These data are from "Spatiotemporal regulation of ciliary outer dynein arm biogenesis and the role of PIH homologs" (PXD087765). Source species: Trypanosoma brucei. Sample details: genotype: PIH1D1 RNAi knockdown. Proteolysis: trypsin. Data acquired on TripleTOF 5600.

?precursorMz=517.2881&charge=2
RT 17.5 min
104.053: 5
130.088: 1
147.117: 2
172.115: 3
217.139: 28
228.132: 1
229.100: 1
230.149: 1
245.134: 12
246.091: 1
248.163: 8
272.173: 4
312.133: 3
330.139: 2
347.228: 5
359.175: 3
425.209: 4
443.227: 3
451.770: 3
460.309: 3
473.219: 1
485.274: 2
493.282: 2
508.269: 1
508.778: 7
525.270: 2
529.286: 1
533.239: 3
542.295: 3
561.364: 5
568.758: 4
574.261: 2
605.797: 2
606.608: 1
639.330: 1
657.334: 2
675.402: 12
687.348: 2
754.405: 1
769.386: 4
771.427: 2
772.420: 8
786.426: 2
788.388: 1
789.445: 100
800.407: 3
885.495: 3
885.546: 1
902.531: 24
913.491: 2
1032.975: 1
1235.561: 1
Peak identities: immonium M 104.053, y1-17 130.088, y1 147.117, a2 217.139, internal-LN 228.132, y2-18 230.149, b2 245.134, y2 248.163, y5-18^2 272.173, internal-NNT-18 312.133, internal-NNT 330.139, y3 347.228, b3 359.175, internal-LNNT 443.227, y8^2 451.770, y4 460.309, b4 473.219, precursor-17^2 508.778, y5 561.364, b5 574.261, y6 675.402, b6 687.348, b7-17 769.386, y7-18 771.427, y7-17 772.420, b7 786.426, y7 789.445, y8-17 885.495, y8 902.531
Interpretation: MLNNTLVTK - 99%
PTMs: none
Theoretical neutral mass: 1032.5638 Da
Precursor mass error: -2.0 ppm
Explained intensity: 85%
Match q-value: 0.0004
From protein: Succinate--CoA ligase [ADP-forming] subunit beta, mitochondrial (Tb10.6k15.3250, Q38AM2)
Neutral mass: 1032.562 Da
Order not shown by the fragments: none